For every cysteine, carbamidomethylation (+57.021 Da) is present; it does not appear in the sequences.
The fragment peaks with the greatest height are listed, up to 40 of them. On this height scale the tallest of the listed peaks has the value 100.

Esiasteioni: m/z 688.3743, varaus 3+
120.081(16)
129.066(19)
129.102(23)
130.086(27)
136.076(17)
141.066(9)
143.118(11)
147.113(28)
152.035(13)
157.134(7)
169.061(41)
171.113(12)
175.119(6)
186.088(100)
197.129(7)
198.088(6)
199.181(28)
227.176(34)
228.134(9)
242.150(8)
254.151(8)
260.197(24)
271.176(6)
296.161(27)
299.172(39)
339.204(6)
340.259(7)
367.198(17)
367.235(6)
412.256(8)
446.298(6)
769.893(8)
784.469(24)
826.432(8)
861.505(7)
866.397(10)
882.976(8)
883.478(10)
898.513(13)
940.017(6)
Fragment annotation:
y1-H2O	129.102
y1-NH3	130.086
y1	147.113
b2-NH3	169.061
b2	186.088
int. IL-CO	199.181
int. IL	227.176
int. QI	242.150
y2	260.197
a3	271.176
b3	299.172
int. ILL	340.259
b4	412.256
y4	446.298
y14++	769.893
y15++	826.432
y8	861.505
y16++	882.976
y16++ M+1	883.478
Peptide candidates:
* GQILLLANNNESSIQSVIK and a sodium ion in place of a proton (+21.982 Da), position not fixed by the fragments, probability 40%
Measured neutral mass: 2062.101 Da

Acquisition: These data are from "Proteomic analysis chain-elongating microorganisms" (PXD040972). Cell pellets lysed by bead beating in TEAB/NaDOC/B-PER, TCA precipitation, reduction, alkylation, trypsin digestion, HLB SPE; nanoLC C18 (EASY-nLC 1200) with Q Exactive Plus Orbitrap, DDA top 10, label-free quantification. Digested with trypsin. Fragmentation type: HCD.